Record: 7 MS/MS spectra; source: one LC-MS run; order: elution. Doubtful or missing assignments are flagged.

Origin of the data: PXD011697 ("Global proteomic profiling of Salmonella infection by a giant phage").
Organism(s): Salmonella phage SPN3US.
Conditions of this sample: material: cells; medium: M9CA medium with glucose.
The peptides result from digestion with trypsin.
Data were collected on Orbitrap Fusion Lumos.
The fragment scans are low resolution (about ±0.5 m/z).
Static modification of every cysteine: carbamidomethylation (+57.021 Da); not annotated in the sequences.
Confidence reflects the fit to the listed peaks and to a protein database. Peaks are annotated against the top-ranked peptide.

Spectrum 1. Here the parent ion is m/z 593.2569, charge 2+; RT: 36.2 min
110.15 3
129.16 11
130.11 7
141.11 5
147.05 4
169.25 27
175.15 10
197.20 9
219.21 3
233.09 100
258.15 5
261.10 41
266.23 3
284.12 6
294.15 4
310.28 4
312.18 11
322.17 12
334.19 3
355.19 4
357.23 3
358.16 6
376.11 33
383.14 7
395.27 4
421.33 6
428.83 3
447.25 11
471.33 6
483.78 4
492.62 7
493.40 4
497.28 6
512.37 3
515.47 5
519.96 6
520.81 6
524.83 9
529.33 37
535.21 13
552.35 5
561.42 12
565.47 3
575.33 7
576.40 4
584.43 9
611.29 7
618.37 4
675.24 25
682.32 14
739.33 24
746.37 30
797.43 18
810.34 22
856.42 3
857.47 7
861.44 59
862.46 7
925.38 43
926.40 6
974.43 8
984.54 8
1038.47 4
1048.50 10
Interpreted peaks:
- 175.15: y_1 +R
- 682.32: y_5
- 739.33: y_6 +G
- 810.34: y_7 +A
- 925.38: y_8 +D
- 1038.47: y_9 +L
- 261.10: b_2 +M(+15.99)L
- 376.11: b_3 +D
- 447.25: b_4 +A
- 358.16: b_3-18
- 233.09: a_2
- 584.43: precursor-18(2+)
- 926.40: y_8+i
Leading candidate: M(+15.99)LDAGM(+31.99)NVMR
Probability: 0.55
Close rivals: M(+15.99)LDAGMNVM(+31.99)R (prob. 0.35)
The peaks do not settle the modification site.

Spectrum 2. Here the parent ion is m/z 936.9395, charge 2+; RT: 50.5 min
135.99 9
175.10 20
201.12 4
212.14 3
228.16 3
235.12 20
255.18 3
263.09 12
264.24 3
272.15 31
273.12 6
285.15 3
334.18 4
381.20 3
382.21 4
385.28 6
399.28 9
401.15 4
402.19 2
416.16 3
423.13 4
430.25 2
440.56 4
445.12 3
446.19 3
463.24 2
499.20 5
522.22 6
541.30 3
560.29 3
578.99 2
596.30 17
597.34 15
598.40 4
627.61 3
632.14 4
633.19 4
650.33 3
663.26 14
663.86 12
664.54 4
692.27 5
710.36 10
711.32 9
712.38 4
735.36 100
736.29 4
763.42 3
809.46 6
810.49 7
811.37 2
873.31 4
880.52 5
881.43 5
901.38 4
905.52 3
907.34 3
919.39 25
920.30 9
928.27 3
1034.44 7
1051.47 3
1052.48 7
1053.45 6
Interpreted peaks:
- 175.10: y_1 +R
- 272.15: y_2 +P
- 385.28: y_3 +L
- 499.20: y_4 +N
- 596.30: y_5 +P
- 710.36: y_6 +N
- 809.46: y_7 +V
- 880.52: y_8 +A
- 1052.48: y_10 +GN(+0.98)
- 263.09: b_2 +YV
- 334.18: b_3 +A
- 463.24: b_4 +E
- 692.27: b_6 +DN
- 255.18: y_2-17
- 445.12: b_4-18
- 560.29: b_5-18
- 235.12: a_2
- 1053.45: y_10+i
Leading candidate: YVAEDNEGN(+0.98)AVNPNLPR
Probability: 0.50
Close rivals: YVAEDNEGNAVN(+0.98)PNLPR (prob. 0.35); YVAEDNEGNAVNPN(+0.98)LPR (prob. 0.05); YVAEDN(+0.98)EGNAVNPNLPR (prob. 0.05)
The peaks do not settle the modification site.

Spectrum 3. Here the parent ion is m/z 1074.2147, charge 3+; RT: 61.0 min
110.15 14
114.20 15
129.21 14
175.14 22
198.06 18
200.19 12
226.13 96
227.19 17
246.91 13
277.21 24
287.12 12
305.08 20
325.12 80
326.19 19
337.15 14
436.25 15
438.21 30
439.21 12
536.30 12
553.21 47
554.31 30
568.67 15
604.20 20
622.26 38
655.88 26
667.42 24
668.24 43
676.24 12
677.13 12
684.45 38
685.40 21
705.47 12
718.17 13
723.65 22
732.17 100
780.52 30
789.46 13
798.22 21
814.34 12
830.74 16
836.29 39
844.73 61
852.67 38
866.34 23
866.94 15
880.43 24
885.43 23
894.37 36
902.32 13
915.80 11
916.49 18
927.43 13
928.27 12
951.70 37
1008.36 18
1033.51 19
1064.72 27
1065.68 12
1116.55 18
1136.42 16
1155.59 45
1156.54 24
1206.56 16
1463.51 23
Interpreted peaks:
- 175.14: y_1 +R
- 622.26: y_5
- 1155.59: y_10
- 789.46: b_7
- 902.32: b_8 +L
- 1116.55: b_10 +TI
- 655.88: b_12(2+) +HG
- 705.47: b_13(2+) +V
- 798.22: b_15(2+) +QG
- 866.34: b_16(2+) +H
- 915.80: b_17(2+) +V
- 951.70: b_18(2+) +A
- 1033.51: b_19(2+) +Y
- 1206.56: b_22(2+) +PHL
- 885.43: b_8-17
- 129.21: a_1
- 110.15: immonium H
- 1156.54: y_10+i
Leading candidate: RGSLTCNLTIHGVQGHVAYPHLADNPVHR with an M+1 precursor
Probability: 0.80
Close rivals: RGSLTCNLTIHGVQ(+0.98)GHVAYPHLADNPVHR (prob. 0.10)
Deamidation and a 13C precursor both add about 1 Da.

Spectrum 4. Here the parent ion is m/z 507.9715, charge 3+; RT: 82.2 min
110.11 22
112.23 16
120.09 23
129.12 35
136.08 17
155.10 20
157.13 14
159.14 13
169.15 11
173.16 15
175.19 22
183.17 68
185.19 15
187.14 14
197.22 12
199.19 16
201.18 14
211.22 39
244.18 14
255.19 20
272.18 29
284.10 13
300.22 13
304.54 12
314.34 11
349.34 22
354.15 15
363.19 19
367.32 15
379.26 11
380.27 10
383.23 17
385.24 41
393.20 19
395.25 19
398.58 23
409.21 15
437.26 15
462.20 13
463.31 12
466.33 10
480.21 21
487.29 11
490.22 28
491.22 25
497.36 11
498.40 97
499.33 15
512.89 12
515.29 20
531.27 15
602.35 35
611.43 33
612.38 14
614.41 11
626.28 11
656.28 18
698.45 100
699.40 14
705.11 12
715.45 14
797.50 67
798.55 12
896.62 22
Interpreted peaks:
- 175.19: y_1 +R
- 272.18: y_2 +P
- 385.24: y_3 +I
- 498.40: y_4 +I
- 611.43: y_5 +L
- 698.45: y_6 +S
- 797.50: y_7 +V
- 896.62: y_8 +V
- 211.22: b_2 +(+26.02)-LA
- 383.23: b_4 +GD
- 363.19: b_7(2+) +DKV
- 157.13: y_1-18
- 255.19: y_2-17
- 480.21: b_5-18
- 183.17: a_2
- 512.89: y_9(2+) or b_10(2+)
- 626.28: b_6 or b_12(2+)
- 499.33: y_4+i
- 612.38: y_5+i
- 699.40: y_6+i
- 798.55: y_7+i
Leading candidate: (+26.02)-LAGDDKVVSLIIPR
Probability: 0.80

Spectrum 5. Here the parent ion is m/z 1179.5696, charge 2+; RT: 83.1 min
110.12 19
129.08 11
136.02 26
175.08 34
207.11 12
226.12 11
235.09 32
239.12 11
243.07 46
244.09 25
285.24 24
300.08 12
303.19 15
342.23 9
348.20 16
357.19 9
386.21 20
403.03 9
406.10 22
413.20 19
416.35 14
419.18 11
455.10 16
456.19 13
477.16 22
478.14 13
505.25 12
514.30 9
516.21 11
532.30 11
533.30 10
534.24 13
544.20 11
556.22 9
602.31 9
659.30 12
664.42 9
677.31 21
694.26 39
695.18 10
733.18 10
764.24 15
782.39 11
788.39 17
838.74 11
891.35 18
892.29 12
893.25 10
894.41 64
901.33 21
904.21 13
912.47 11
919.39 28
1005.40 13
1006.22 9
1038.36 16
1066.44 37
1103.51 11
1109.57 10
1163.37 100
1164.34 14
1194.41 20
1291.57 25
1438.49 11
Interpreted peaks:
- 175.08: y_1 +R
- 694.26: y_5
- 894.41: y_7 +TV
- 1163.37: y_10 +PGD
- 788.39: y_13(2+) +HFK
- 912.47: y_15(2+) +FT
- 1005.40: y_17(2+) +AD
- 235.09: b_2 +SF
- 348.20: b_3 +I
- 419.18: b_4 +A
- 534.24: b_5 +D
- 782.39: b_7 +FT
- 919.39: b_8 +H
- 1194.41: b_10 +FK
- 677.31: y_5-17
- 516.21: b_5-18
- 764.24: b_7-18
- 901.33: b_8-18
- 207.11: a_2
- 891.35: a_8
- 1038.36: a_9
- 1066.44: y_9 or b_9
- 1291.57: y_11 or b_11
- 110.12: immonium H
- 136.02: immonium Y
- 695.18: y_5+i
- 1164.34: y_10+i
Leading candidate: SFIADFTHFKPGDTVPQMYR with an M+1 precursor
Probability: 0.99
Calculated mass: 2356.1310 Da
Bond coverage: 10 of 19

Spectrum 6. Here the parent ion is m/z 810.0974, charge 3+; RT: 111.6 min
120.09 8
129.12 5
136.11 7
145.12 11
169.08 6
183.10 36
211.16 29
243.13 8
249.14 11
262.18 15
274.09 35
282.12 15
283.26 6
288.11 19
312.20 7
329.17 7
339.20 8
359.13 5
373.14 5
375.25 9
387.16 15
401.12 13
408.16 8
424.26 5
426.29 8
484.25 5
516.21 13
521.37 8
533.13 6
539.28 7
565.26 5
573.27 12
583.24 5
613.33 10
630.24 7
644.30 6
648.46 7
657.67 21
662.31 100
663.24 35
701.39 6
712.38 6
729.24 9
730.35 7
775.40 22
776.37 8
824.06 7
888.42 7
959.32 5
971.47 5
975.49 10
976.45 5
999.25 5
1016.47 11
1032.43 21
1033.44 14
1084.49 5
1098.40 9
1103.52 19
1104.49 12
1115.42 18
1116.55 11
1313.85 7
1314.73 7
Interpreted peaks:
- 262.18: y_2 +DK
- 375.25: y_3 +I
- 662.31: y_5 +PW(+3.99)
- 775.40: y_6 +I
- 888.42: y_7 +L
- 975.49: y_8 +S
- 1032.43: y_9 +G
- 1103.52: y_10 +A
- 1313.85: y_12 +PL
- 657.67: y_12(2+)
- 145.12: b_2 +SG
- 274.09: b_3 +E
- 387.16: b_4 +L
- 484.25: b_5 +P
- 583.24: b_6 +V
- 959.32: b_9 +DNF
- 1016.47: b_10 +G
- 1115.42: b_11 +V
- 129.12: y_1-18
- 644.30: y_5-18
- 648.46: y_12-18(2+)
- 359.13: a_4
- 120.09: immonium F
- 663.24: y_5+i
- 776.37: y_6+i
- 976.45: y_8+i
- 1033.44: y_9+i
- 1104.49: y_10+i
- 1116.55: b_11+i
- 1314.73: y_12+i
Leading candidate: SGELPVDNFGVPLAGSLIPW(+3.99)IDK
Probability: 0.90
Calculated mass: 2427.2686 Da
Bond coverage: 16 of 22

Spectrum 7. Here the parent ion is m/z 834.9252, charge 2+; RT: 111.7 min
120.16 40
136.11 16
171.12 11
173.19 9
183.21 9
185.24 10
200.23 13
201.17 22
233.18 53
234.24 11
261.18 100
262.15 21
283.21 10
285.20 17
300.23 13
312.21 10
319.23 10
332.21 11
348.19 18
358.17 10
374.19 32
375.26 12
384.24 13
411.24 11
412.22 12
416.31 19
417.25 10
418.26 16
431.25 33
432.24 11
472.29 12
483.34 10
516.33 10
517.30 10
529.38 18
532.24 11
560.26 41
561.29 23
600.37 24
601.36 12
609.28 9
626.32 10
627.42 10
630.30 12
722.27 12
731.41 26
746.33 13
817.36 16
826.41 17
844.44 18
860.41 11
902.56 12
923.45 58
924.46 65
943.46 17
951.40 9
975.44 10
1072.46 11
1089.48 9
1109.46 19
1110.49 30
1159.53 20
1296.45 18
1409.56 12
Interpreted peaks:
- 626.32: y_5
- 826.41: y_7 +SL
- 923.45: y_8 +P
- 1109.46: y_9 +W
- 261.18: b_2 +(+26.02)-YA
- 374.19: b_3 +L
- 431.25: b_4 +G
- 560.26: b_5 +E
- 746.33: b_6 +W
- 609.28: y_5-17
- 233.18: a_2
- 532.24: a_5
- 120.16: immonium F
- 136.11: immonium Y
- 432.24: b_4+i
Leading candidate: (+26.02)-YALGEWPSLNAFFK
Probability: 0.90
Calculated mass: 1667.8348 Da
Bond coverage: 7 of 13
Source protein: Uncharacterized protein (SPN3US_0099, G5DEJ2)
Location: 212-225
Species: Salmonella phage